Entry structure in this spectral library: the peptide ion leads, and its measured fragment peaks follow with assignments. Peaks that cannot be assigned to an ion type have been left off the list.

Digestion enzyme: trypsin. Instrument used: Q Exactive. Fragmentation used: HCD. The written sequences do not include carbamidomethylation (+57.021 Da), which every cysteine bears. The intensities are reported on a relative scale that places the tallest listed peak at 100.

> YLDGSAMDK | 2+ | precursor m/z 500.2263
(84.081, 3) imm K-NH3
(86.097, 25) imm L/I
(129.102, 2) y1-H2O
(130.086, 2) y1-NH3
(136.076, 100) imm Y
(147.113, 4) y1
(249.159, 59) a2
(262.140, 7) y2
(277.154, 7) b2
(331.124, 2) internal DGSA
(393.181, 6) y3
(464.215, 4) y4
(551.251, 2) y5
(608.274, 10) y6
(705.286, 3) y7-H2O
(723.295, 26) y7
(836.378, 2) y8
Certainty: 99%

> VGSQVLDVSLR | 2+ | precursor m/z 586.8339
(84.045, 11) imm Q-NH3
(86.097, 36) imm L/I
(101.071, 27) imm Q
(129.102, 16) a2
(157.097, 24) b2
(173.128, 4) internal SL-CO
(175.119, 20) y1
(183.111, 4) internal SL-H2O
(201.123, 11) internal SL
(216.097, 32) internal SQ
(229.117, 5) internal LD
(244.128, 5) b3
(255.107, 4) internal GSQ-H2O
(273.119, 11) internal GSQ
(288.200, 4) y2
(300.192, 4) internal VSL
(315.164, 6) internal SQV
(344.191, 5) a4
(354.175, 16) b4-H2O
(372.186, 16) b4
(375.233, 18) y3
(443.261, 4) a5
(471.256, 3) b5
(474.302, 42) y4
(589.328, 49) y5
(702.412, 100) y6
(801.481, 64) y7
(1056.557, 4) y10-NH3
Certainty: 99%

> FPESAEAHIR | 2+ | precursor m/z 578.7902
(84.045, 36) imm E-H2O
(86.097, 47) imm L/I
(102.055, 41) imm E
(110.071, 70) imm H
(120.081, 74) imm F
(175.119, 100) y1
(217.133, 50) a2
(245.128, 38) b2
(288.203, 14) y2
(505.256, 85) y9(2+)
(625.341, 22) y5
(696.374, 21) y6
(783.412, 80) y7
(912.450, 63) y8
(1009.502, 15) y9
Certainty: 99%

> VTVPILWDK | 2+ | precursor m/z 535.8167
(74.061, 3) imm T
(84.081, 37) imm K-NH3
(86.097, 100) imm L/I
(129.102, 44) y1-H2O
(130.087, 13) y1-NH3
(147.113, 17) y1
(159.091, 11) imm W
(173.129, 48) a2
(183.113, 60) b2-H2O
(183.149, 20) internal PI-CO
(201.124, 41) b2
(211.144, 16) internal PI
(262.139, 7) y2
(282.181, 25) b3-H2O
(324.228, 23) internal PIL
(386.223, 13) y6(2+)
(435.753, 3) y7(2+)
(448.218, 22) y3
(561.304, 23) y4
(625.337, 9) internal PILWD
(674.388, 7) y5
(771.440, 51) y6
(870.508, 9) y7
Certainty: 99%